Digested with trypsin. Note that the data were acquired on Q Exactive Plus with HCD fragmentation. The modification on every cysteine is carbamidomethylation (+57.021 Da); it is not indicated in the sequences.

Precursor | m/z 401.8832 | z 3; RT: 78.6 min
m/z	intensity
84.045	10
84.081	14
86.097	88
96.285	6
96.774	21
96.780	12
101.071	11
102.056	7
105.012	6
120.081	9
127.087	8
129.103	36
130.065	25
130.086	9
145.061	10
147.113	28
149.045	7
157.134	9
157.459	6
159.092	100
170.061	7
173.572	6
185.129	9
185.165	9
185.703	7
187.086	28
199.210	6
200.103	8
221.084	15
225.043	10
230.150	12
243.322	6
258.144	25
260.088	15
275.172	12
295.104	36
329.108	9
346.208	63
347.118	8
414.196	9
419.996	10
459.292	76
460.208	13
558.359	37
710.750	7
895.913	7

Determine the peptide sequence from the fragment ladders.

The precursor has m/z 401.8832 and charge 3+, which gives a neutral mass of 1202.628 Da.

y-ion ladder, read starting at the C-terminus, from H2O plus a proton (19.018):
y1 147.113: +128.095 = K
y2 275.172: +128.059 = Q
y3 346.208: +71.036 = A
y4 459.292: +113.084 = L/I
y5 558.359: +99.067 = V
Step from the last y ion to MH+: 645.28 = a gap of unknown composition

b series (read from the N-terminus; start 1.007, a proton):
b2 145.061: +144.054 = possibly G + S
b3 260.088: +115.027 = D
b4 347.118: +87.030 = S
b5 460.208: +113.090 = L/I

Between the cleavages of b 460.208 and y 558.359, by the precursor mass: 186.08 = W

That gives [144.054 Da]DSLWVLAQK; these steps do not settle the rest. Read L as L or I.

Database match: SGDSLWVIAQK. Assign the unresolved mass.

Gap 144.054 -> SG (144.053)
Peptide mass: 1202.630 Da (calculated).

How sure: high, 99%
Assigned peaks:
* 84.045 = immonium Q-NH3
* 84.081 = immonium K-NH3
* 86.097 = immonium L/I
* 101.071 = immonium Q
* 129.103 = y1-H2O+
* 130.086 = y1-NH3+
* 145.061 = b2+
* 147.113 = y1+
* 157.134 = internal IA-CO
* 159.092 = immonium W
* 185.129 = internal IA
* 200.103 = internal AQ
* 230.150 = y4++
* 258.144 = y2-NH3+
* 260.088 = b3+
* 275.172 = y2+
* 329.108 = b4-H2O+
* 346.208 = y3+
* 347.118 = b4+
* 459.292 = y4+
* 460.208 = b5+
* 558.359 = y5+